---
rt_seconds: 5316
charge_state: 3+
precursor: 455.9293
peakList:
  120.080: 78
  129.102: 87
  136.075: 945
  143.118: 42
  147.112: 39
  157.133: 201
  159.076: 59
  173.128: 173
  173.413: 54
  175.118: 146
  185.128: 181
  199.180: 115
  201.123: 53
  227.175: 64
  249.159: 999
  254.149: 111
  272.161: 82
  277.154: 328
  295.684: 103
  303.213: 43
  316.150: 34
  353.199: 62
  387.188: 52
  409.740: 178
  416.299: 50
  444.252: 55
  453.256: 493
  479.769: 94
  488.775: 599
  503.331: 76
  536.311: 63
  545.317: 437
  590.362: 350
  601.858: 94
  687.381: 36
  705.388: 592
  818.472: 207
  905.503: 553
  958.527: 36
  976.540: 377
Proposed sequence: YLIASLDSSLKR [high]
Modified residues: none
Matched intensity: 96%
Backbone bonds with an ion: 11 of 11
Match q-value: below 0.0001
Species: [Clostridium] asparagiforme
Fragment annotation: 175.118 is y1+ | 303.213 is y2+ | 416.299 is y3+ | 503.331 is y4+ | 590.362 is y5+ | 295.684 is y5++ | 705.388 is y6+ | 353.199 is y6++ | 818.472 is y7+ | 409.740 is y7++ | 905.503 is y8+ | 453.256 is y8++ | 976.540 is y9+ | 488.775 is y9++ | 545.317 is y10++ | 601.858 is y11++ | 277.154 is b2+ | 687.381 is y6-H2O+ | 444.252 is y8-H2O++ | 958.527 is y9-H2O+ | 479.769 is y9-H2O++ | 536.311 is y10-H2O++ | 249.159 is a2+ | 157.133 is int IA-CO | 159.076 is int AS | 173.128 is int SL-CO | 185.128 is int IA | 199.180 is int LI-CO | 201.123 is int SL | 227.175 is int LI | 254.149 is int IAS-H2O | 272.161 is int IAS | 316.150 is int SLD | 387.188 is int ASLD | 136.075 is imm Y

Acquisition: Conditions of this sample: material: cell lysate; treatment: vehicle (DMSO); time: 4 h. Digestion: trypsin. Spectrometer: Orbitrap Fusion.